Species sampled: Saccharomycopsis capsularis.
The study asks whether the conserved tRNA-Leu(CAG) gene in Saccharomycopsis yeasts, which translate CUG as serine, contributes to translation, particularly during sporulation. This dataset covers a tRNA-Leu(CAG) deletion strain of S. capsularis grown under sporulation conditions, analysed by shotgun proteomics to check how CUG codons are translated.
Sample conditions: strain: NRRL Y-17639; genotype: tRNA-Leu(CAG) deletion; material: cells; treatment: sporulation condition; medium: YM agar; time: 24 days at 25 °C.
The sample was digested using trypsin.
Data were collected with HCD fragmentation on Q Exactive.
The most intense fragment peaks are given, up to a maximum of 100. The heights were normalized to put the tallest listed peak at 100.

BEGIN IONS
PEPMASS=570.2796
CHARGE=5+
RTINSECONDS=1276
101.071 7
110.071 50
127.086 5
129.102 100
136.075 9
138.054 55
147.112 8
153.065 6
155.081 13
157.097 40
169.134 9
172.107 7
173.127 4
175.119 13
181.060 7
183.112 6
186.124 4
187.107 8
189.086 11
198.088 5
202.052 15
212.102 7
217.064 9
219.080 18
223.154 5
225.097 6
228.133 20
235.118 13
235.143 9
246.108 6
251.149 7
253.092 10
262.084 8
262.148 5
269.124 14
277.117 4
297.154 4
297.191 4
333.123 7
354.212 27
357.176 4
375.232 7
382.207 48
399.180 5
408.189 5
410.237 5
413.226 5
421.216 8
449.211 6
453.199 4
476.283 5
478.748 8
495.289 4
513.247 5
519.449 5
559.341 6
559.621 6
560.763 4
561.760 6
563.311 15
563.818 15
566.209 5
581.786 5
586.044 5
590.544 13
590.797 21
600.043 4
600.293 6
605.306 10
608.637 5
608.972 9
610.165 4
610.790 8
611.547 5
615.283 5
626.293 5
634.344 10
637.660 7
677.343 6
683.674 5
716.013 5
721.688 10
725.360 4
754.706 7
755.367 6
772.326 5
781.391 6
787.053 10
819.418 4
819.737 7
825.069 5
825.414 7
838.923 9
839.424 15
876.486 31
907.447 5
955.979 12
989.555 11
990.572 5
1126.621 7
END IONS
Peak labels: 101.071: immonium Q; 110.071: immonium H; 129.102: a2; 157.097: b2; 175.119: y1; 228.133: b3; 262.148: y2; 333.123: internal AM(+15.99)N; 375.232: y3; 410.237: y7 2+; 449.211: internal PVDH; 476.283: y4; 495.289: y9 2+; 559.621: y16 3+; 563.311: y5; 563.818: y10 2+; 605.306: y17 3+; 634.344: y6; 637.660: y18 3+; 721.688: y20 3+; 754.706: y21 3+; 787.053: y22 3+; 825.069: b24 3+; 838.923: y16 2+; 839.424: y16 2+ iso1; 876.486: y8; 907.447: y17 2+; 955.979: y18 2+; 989.555: y9; 1126.621: y10
Call: GVAM(+15.99)NPVDHPHGGGNHQHIGK(+57.02)ASTISR, probability 0.85; else another sequence or form, probability 0.15
Modifications: oxidation on M4 and carbamidomethylation on K21; Elemental formula: C118H187N43O38S; Matched intensity: 43%; Precursor neutral mass: 2846.362 Da; Stretches of unproven order: G1-V2, M4-N5, D8-H9, G12-Q17